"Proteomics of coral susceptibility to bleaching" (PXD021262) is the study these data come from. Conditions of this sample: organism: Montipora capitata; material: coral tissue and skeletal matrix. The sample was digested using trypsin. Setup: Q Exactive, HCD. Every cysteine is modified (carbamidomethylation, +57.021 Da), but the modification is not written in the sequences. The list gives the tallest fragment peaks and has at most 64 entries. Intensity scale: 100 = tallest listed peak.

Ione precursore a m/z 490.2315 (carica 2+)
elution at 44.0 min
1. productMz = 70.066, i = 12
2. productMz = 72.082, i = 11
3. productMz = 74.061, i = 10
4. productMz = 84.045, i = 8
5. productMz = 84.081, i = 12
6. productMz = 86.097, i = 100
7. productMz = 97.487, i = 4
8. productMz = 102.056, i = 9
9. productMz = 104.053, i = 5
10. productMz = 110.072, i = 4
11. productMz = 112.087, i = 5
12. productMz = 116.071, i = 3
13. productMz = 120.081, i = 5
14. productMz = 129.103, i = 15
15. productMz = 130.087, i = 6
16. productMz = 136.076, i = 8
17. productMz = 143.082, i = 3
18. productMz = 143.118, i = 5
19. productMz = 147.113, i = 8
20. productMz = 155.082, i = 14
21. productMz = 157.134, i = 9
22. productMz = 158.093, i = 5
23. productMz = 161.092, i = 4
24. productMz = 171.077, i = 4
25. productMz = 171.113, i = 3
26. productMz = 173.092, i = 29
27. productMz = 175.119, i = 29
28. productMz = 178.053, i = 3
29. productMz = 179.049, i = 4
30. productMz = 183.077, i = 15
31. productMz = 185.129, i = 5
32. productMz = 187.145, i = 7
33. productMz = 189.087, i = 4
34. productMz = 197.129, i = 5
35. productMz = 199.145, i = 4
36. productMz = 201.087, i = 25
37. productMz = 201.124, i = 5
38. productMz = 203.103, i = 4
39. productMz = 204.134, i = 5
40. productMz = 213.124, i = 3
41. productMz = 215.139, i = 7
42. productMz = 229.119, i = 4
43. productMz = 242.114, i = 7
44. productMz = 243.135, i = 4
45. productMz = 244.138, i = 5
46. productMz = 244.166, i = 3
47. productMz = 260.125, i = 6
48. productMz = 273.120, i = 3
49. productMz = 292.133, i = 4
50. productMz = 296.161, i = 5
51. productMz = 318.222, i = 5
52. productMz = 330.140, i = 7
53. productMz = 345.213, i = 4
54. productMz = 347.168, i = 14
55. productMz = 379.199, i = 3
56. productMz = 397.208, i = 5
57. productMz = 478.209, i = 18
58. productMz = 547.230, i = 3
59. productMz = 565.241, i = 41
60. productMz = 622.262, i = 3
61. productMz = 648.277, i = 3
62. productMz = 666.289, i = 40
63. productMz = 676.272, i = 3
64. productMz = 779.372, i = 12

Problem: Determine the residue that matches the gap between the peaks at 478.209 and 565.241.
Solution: A gap of 87.032 fits serine (S), residue mass 87.032.

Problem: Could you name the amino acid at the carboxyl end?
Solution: Arginine (R).

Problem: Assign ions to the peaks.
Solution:
* 175.119 = y1
* 347.168 = y3
* 478.209 = y4
* 565.241 = y5
* 666.289 = y6
* 779.372 = y7
* 201.087 = b2
* 158.093 = y1-NH3
* 273.120 = y2-NH3
* 330.140 = y3-NH3
* 547.230 = y5-H2O
* 648.277 = y6-H2O
* 183.077 = b2-H2O
* 296.161 = b3-H2O
* 397.208 = b4-H2O
* 102.056 = a1
* 173.092 = a2
* 157.134 = int AL-CO
* 161.092 = int TS-CO
* 171.077 = int TS-H2O
* 185.129 = int AL
* 187.145 = int LT-CO
* 189.087 = int TS
* 197.129 = int LT-H2O
* 215.139 = int LT
* 74.061 = immonium T
* 84.045 = immonium E-H2O
* 86.097 = immonium L/I
* 104.053 = immonium M
* 112.087 = immonium R-NH3

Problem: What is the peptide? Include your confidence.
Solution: EALTSMGDR, probability 0.99

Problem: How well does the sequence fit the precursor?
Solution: Using the theoretical m/z of 490.2293, one obtains an error of +4.5 ppm.